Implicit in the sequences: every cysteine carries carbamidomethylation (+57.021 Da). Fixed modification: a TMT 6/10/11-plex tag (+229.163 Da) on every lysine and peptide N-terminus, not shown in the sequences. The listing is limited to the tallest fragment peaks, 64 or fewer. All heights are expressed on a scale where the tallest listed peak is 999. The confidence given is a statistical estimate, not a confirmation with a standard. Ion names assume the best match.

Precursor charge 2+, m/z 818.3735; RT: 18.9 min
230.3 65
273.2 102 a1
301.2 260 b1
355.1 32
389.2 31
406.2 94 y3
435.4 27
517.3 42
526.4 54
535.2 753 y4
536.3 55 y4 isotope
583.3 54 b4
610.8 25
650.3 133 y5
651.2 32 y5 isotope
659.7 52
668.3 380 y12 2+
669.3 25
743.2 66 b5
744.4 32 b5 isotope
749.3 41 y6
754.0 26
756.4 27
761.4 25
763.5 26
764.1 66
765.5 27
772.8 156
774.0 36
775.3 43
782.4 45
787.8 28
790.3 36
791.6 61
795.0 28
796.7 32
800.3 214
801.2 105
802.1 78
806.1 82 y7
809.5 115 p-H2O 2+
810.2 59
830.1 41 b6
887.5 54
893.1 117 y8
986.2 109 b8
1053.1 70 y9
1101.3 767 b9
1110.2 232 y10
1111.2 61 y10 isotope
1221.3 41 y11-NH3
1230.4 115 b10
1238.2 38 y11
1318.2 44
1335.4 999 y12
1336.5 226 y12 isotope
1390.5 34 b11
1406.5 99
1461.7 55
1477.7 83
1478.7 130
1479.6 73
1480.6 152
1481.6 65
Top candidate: APQGCSGVDECAR, confident
Error: -1.2 ppm
Share of listed intensity explained: 69%
Bonds covered: 11 of 12
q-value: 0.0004
Protein match: Pre-B-cell leukemia transcription factor-interacting protein 1 (PBXIP1, Q96AQ6)
Species: Homo sapiens
Precursor neutral mass: 1634.732 Da

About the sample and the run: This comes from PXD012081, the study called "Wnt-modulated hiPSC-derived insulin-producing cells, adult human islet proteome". The sample under study is from Homo sapiens. Sample conditions: run type: fraction series; material: hiPSC-derived pancreatic endocrine cells and adult pancreatic islets (mixed in TMT pool); extract: basic pH reversed-phase peptide fraction. The proteins were cleaved with trypsin. Recorded with CID fragmentation (instrument: Orbitrap Fusion). Fragment masses are of low resolution, good to about 0.5 m/z.